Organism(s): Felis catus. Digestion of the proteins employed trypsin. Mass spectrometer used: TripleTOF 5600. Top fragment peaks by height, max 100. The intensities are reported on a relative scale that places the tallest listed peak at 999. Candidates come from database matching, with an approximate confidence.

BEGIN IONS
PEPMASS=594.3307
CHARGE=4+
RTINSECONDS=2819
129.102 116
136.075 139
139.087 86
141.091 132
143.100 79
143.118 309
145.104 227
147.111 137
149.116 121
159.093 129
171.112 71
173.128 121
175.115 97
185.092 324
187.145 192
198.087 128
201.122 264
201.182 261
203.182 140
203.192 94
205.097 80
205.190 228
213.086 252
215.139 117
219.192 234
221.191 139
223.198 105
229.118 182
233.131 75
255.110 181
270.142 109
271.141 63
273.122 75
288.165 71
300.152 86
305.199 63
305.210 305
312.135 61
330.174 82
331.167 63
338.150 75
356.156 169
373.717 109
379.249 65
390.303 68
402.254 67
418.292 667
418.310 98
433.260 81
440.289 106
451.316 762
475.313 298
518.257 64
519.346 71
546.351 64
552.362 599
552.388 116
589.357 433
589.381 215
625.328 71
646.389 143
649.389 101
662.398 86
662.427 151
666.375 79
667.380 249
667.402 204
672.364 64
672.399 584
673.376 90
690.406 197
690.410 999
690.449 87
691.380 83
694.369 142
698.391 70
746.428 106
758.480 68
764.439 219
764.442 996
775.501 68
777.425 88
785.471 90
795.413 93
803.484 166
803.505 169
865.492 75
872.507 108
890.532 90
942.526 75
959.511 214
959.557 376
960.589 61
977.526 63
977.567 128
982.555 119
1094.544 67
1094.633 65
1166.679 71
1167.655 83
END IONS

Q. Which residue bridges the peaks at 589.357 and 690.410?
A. Spacing 101.053 -> threonine (T), residue mass 101.048.

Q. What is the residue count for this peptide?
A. Length: 18 residues.

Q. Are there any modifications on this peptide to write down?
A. Yes, the peptide bears an iTRAQ 8-plex tag on the N-terminus and an iTRAQ 8-plex tag on K18.

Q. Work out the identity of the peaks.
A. IS-28 internal at 173.128 | PD-28 internal at 185.092 | TI-28 internal at 187.145 | IS internal at 201.122 | FG internal at 205.097 | PD internal at 213.086 | TI internal at 215.139 | TTP internal at 300.152 | whole tag at 305.210 | y4-18^2 at 373.717 | a1 at 390.303 | b1 at 418.292 | y1 at 451.316 | b2 at 475.313 | y2 at 552.362 | b3 at 589.357 | y3-18 at 649.389 | y3 at 667.402 | b4-18 at 672.399 | b4-17 at 673.376 | b4 at 690.410 | y4-18 at 746.428 | y4 at 764.442 | b5-18 at 785.471 | b5 at 803.484 | y5 at 865.492 | b6-18 at 872.507 | b6 at 890.532 | b7-18 at 959.557 | b7 at 977.567

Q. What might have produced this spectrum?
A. [+304.2054]-LGNTISSLFGGGTTPDTK[+304.2054] - almost certain

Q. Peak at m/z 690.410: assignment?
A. For m/z 690.410, the assignment is b4: the first 4 residues (LGNT), charge 1+.